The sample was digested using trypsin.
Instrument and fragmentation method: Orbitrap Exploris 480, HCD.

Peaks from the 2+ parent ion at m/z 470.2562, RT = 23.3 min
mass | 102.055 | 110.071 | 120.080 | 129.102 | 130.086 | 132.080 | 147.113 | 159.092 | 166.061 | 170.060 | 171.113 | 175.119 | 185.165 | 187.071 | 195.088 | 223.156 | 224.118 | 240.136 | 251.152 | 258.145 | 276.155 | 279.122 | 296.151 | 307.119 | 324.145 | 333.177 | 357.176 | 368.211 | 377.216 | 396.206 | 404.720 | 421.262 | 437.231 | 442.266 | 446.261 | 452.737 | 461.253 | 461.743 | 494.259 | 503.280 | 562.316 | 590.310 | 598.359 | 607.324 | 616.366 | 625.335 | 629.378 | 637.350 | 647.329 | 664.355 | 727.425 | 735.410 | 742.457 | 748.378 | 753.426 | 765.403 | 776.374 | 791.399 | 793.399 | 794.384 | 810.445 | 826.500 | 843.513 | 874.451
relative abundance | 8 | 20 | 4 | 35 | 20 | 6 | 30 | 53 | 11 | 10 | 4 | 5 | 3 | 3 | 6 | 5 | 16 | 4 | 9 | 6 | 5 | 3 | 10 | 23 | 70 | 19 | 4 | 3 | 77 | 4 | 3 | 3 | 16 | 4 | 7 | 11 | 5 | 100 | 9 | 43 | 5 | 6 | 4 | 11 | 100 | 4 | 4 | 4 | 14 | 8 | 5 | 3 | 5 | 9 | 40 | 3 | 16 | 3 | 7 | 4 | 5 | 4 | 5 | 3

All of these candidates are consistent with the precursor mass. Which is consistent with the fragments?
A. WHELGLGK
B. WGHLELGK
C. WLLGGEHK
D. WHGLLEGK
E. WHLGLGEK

Answer: E
Ion matches (b and y): 6 for A, 6 for B, 4 for C, 10 for D and 12 for E.

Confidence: secure, 99%
Assigned peaks: 616.366 = y6; 461.743 = prec-NH3++; 377.216 = y7++; 324.145 = b2; 159.092 = Imm-W; 503.280 = y5; 753.426 = y7; 129.102 = y1-H2O; 147.113 = y1; 130.086 = y1-NH3; 110.071 = Imm-H; 333.177 = y3; 437.231 = b3; 296.151 = a2; 251.152 = int(HL); 102.055 = Imm-E; 664.355 = b6; 793.399 = b7; 446.261 = y4; 258.145 = y2-H2O; 223.156 = int(HL-CO); 276.155 = y2; 461.253 = prec-H2O++; 598.359 = y6-H2O; 357.176 = int(GLGE); 171.113 = int(LG); 187.071 = int(GE); 368.211 = y7-H2O++; 765.403 = a7; 735.410 = y7-H2O